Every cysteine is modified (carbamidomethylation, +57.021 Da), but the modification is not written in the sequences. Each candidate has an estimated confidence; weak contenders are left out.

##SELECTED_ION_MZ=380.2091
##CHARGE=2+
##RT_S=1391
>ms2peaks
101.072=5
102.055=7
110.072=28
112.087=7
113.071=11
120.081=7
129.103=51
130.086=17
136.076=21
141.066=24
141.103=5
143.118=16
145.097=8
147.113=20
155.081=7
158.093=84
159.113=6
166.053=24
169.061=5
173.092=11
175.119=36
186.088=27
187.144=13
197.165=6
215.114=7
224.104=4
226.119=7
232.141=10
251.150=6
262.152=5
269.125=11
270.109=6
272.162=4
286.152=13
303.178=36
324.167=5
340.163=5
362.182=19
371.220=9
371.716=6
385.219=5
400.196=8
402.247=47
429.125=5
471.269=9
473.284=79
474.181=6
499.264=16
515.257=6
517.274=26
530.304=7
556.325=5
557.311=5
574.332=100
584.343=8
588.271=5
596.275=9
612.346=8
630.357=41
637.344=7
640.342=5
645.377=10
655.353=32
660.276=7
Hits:
1. NATAVAGR - firm
Modified residues: none | Chemical formula: C30H54N12O11 | Mass error: +0.2 ppm | Measured neutral mass: 758.404 Da
Assignments:
112.087,R-NH3 immonium
145.097,int. AT-CO
155.081,int. AT-H2O
158.093,a2
169.061,b2-NH3
173.092,int. AT
175.119,y1
186.088,b2
215.114,y2-NH3
232.141,y2
269.125,b3-H2O
270.109,b3-NH3
272.162,int. TAV
286.152,y3-NH3
303.178,y3
340.163,b4-H2O
385.219,y4-NH3
402.247,y4
473.284,y5
556.325,y6-H2O
557.311,y6-NH3
574.332,y6

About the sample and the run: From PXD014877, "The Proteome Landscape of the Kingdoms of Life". Recorded for this sample: organism: Gallus gallus; fraction: high-pH fraction 7. The peptides result from digestion with trypsin. Spectra from Q Exactive, fragmentation method HCD.